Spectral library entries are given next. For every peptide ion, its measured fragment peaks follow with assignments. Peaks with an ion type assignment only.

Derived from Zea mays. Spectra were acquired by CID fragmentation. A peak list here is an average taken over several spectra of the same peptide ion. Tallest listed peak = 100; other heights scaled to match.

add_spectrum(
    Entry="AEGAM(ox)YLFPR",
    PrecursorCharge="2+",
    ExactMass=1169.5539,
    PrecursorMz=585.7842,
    m_z=[258.100, 412.182, 419.233, 532.317, 550.260, 553.778, 639.238, 695.379, 778.411, 842.412, 843.404, 849.447, 906.465, 913.447, 970.466],
    RelativeIntensity=[15, 22, 45, 52, 17, 20, 15, 100, 23, 49, 29, 23, 58, 14, 95],
    label=["b3", "b5-64", "y3", "y4", "y9(2+)", "p-64(2+)", "b6", "y5", "y6-64", "y6", "y6+i", "y7-64", "y8-64", "y7", "y8"]
)
Conf.: secure

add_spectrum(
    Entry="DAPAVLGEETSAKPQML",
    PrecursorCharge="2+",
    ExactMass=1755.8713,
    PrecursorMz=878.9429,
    m_z=[226.112, 327.161, 355.156, 373.181, 381.243, 388.212, 454.225, 455.221, 488.251, 567.311, 616.339, 643.310, 687.374, 753.374, 774.416, 776.891, 785.902, 875.453, 983.438, 1115.529, 1190.553, 1303.636, 1402.701],
    RelativeIntensity=[16, 19, 40, 11, 27, 10, 71, 36, 32, 88, 13, 13, 17, 36, 34, 18, 100, 27, 16, 13, 41, 50, 14],
    label=["int(PQ)", "a4", "b4", "y3-18", "int(PAVL)", "int(TSAK)", "b5", "b5+i", "y4", "b6", "y5", "y12-18(2+)", "y6", "b8", "y7", "y15-18(2+)", "y15(2+)", "y8", "b10", "y10-18", "y11", "y12", "y13"]
)
Conf.: secure